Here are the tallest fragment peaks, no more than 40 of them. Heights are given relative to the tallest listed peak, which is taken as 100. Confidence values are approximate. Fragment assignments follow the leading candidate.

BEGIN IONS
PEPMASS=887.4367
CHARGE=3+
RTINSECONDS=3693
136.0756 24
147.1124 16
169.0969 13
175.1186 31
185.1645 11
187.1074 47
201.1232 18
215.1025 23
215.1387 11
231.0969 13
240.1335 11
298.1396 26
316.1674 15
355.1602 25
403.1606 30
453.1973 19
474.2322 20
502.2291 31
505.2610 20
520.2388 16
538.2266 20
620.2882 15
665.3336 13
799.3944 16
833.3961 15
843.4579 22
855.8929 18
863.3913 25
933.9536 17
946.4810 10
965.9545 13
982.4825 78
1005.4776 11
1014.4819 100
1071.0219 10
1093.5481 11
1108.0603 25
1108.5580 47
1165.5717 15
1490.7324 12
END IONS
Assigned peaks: 175.1186 [y1 +R], 538.2266 [y4 +SEM(+15.99)], 863.3913 [y7 +PID], 965.9545 [y17++], 1014.4819 [y18++ +P], 1071.0219 [y19++ +I], 520.2388 [b5], 474.2322 [y4-CH4SO], 799.3944 [y7-CH4SO], 933.9536 [y17-CH4SO++], 982.4825 [y18-CH4SO++], 1005.4776 [y18-H2O++], 403.1606 [b4-H2O], 502.2291 [b5-H2O], 298.1396 [int. EPA], 453.1973 [int. PPEE]
Sequence: ADFSVIPPEEPATSEKVPIDSEM(+15.99)R
Confidence: 90%
Mods: oxidation on M23
Formula: C115H182N28O42S
Calculated monoisotopic mass: 2659.2687 Da
Precursor error: +7.3 ppm
Share of listed intensity explained: 51%
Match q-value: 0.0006
Precursor neutral mass: 2659.288 Da
Residues the ladder does not order: A1-V5, P8-V17, P18-D20, S21-M23

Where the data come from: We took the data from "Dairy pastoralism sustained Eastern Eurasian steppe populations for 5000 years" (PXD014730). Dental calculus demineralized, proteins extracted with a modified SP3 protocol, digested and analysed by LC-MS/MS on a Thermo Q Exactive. Sample conditions: organism: Homo sapiens (ancient); material: dental calculus; extract: demineralized, SP3 protein extraction. Protease used: trypsin. Measured on Q Exactive.